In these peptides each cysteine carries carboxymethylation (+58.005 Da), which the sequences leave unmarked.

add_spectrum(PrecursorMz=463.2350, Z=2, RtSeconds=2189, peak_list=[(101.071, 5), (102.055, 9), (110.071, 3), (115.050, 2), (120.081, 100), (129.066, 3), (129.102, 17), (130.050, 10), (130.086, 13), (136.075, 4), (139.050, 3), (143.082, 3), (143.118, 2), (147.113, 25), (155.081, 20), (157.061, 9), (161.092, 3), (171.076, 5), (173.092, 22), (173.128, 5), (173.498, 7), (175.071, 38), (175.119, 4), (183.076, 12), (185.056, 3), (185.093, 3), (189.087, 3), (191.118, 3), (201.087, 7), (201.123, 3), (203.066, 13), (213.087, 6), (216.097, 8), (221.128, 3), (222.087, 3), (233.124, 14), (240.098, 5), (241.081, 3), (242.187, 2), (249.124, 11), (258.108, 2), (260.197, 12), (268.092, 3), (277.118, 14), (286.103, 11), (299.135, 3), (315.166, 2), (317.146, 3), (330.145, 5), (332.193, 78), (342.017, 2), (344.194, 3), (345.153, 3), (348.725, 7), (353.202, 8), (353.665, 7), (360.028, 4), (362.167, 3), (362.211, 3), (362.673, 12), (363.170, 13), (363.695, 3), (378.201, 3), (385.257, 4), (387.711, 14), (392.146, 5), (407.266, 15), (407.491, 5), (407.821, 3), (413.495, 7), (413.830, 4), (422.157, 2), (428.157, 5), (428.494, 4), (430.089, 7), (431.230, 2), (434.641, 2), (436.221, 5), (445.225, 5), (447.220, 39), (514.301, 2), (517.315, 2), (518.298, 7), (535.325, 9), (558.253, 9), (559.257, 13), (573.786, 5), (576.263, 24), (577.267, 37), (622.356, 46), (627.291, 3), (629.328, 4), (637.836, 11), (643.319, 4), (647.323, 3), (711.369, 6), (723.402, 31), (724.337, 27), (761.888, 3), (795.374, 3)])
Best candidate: DSTSQFLK
Certainty: firm
Modified residues: none; Calculated mass: 924.4553 Da; Error: +0.2 ppm; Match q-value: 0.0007; Neutral mass: 924.455 Da; Stretches of unproven order: D1-S2
Peak assignments:
147.11 → y1
260.20 → y2
407.27 → y3
535.33 → y4
622.36 → y5
723.40 → y6
203.07 → b2
129.10 → y1-18
130.09 → y1-17
242.19 → y2-18
517.32 → y4-18
518.30 → y4-17
353.20 → y6-18^2+
185.06 → b2-18
286.10 → b3-18
175.07 → a2
299.14 → TSQ-18 internal
317.15 → TSQ internal
101.07 → imm. Q
120.08 → imm. F

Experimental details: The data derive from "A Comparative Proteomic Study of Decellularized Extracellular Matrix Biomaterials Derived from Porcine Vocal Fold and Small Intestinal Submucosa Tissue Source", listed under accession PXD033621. The sample is from Sus scrofa. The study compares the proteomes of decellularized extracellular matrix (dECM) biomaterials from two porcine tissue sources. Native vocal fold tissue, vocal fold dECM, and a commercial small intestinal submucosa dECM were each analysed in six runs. Proteins were subjected to digestion with trypsin. For these measurements the instrument was Orbitrap Fusion.